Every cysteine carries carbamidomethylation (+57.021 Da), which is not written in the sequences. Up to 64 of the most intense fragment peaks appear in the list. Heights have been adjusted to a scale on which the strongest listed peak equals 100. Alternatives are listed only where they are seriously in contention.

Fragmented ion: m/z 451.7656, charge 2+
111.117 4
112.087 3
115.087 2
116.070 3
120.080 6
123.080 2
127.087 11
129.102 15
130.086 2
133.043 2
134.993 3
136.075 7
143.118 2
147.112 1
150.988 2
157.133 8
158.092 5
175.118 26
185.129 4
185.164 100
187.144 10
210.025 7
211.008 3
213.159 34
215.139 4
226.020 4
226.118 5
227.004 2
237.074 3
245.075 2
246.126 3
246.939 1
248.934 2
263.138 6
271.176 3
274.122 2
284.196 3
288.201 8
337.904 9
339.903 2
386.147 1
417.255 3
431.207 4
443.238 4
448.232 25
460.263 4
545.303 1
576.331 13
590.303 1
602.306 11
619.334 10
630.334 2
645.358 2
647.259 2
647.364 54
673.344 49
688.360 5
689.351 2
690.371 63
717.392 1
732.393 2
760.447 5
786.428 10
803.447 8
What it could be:
- VLAK(+43.01)CLR | 0.90
Modifications: carbamylation on K4 | Chemical formula: C38H71N13O10S | Calculated monoisotopic mass: 901.5168 Da | Precursor mass error: -0.1 ppm | Explained intensity: 64% | Bond coverage: 6 of 6 | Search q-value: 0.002 | Source protein: Ribulose bisphosphate carboxylase large chain (cbbL, Q31NB3) | Organism: Synechococcus elongatus | Observed mass: 901.517 Da
Peak identities: 112.087 immonium R-NH3 | 133.043 immonium C(cam) | 157.133 int LA-CO | 158.092 y_1-NH3 | 175.118 y_1 | 185.129 int LA | 185.164 a_2 | 213.159 b_2 | 246.126 int CL-CO | 271.176 y_2-NH3 | 274.122 int CL | 284.196 b_3 | 288.201 y_2 | 431.207 y_3-NH3 | 448.232 y_3 | 602.306 y_4-NH3 | 619.334 y_4 | 673.344 y_5-NH3 | 690.371 y_5 | 786.428 y_6-NH3 | 803.447 y_6

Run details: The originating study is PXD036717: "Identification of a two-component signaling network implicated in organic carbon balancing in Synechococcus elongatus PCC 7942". The specimen is from Synechococcus elongatus PCC 7942 = FACHB-805. Sample details: strain: PCC 7942; material: cells; genotype: sucrose export strain (CscB-SPS); extract: streptavidin-enriched biotinylated proteins; comparison: ManS-APEX2 bait versus parent strain without fusion. Digestion was done with trypsin. Acquisition instrument: Q Exactive. Multiply charged fragments may be listed at their singly charged m/z, since the data were charge-deconvoluted.